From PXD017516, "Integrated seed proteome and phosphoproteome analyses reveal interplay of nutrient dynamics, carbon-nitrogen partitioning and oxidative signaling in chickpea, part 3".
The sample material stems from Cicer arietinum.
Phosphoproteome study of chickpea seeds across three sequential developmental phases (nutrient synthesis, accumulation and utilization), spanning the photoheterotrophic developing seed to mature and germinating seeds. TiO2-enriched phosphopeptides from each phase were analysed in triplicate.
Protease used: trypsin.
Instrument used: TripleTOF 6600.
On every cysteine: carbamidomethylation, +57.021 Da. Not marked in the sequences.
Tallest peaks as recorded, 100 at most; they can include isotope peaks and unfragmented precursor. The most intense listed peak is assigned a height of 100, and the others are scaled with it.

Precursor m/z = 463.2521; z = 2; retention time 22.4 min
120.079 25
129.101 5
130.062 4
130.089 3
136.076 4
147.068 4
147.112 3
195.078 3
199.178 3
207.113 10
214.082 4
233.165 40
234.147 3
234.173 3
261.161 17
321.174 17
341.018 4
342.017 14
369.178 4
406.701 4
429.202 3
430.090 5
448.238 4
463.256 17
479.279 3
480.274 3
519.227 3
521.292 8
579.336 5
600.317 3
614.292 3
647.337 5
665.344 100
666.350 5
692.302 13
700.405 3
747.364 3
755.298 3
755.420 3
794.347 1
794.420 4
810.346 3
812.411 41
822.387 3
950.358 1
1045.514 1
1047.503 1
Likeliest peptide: LFGSSISSK
Confidence: 0.99
Modified residues: none; Error: -2.2 ppm; Matched intensity: 65%; Cleavages seen: 6 of 8; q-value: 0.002; Taxon: Cicer arietinum; Measured neutral mass: 924.490 Da; Order not shown by the fragments: G3-S4, S5-I6
Peak assignments:
- 120.08: immonium F
- 129.10: y_1-18
- 147.11: y_1
- 233.17: a_2
- 234.15: y_2
- 261.16: b_2
- 321.17: y_3
- 521.29: y_5
- 647.34: y_7-18
- 665.34: y_7
- 666.35: y_7 M+1
- 812.41: y_8